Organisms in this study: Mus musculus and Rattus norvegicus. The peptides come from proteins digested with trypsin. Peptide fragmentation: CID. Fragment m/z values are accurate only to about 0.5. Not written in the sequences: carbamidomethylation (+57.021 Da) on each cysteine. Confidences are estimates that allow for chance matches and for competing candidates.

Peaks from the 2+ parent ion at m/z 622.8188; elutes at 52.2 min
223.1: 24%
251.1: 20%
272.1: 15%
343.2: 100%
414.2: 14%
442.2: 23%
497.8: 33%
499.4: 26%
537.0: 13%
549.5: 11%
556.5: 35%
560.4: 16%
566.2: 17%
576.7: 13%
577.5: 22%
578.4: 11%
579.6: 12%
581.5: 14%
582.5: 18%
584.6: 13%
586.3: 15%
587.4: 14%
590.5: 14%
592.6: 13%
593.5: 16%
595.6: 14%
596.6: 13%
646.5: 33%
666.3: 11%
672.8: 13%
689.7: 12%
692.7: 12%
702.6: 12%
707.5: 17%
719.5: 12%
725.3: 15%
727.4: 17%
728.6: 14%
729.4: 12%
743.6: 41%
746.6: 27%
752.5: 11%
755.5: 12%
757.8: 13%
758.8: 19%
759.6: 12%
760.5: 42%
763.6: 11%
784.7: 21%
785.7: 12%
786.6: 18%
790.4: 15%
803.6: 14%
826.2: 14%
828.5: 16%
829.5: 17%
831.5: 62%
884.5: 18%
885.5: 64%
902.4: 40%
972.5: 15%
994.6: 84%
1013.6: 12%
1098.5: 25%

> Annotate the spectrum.
y3 +PVK = 343.2 | y4 +V = 442.2 | y5 +G = 499.4 | y6 +F = 646.5 | y7 +N = 760.5 | y8 +A = 831.5 | y9 +Y = 994.6 | y9++ = 497.8 | y10++ +Y = 579.6 | b2 +SY = 251.1 | b3 +Y = 414.2 | b8 = 902.4 | b10 +PV = 1098.5 | b8-H2O = 884.5 | b8-NH3 = 885.5 | a2 = 223.1

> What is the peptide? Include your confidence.
SYYANFGVPVK (confident)

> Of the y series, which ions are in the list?
y3, y4, y5, y6, y7, y8, y9 and y10.

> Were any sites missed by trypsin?
None present.

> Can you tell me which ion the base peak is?
m/z: 343.2 | Ion: y3 | Description: the last 3 residues (PVK), charge 1+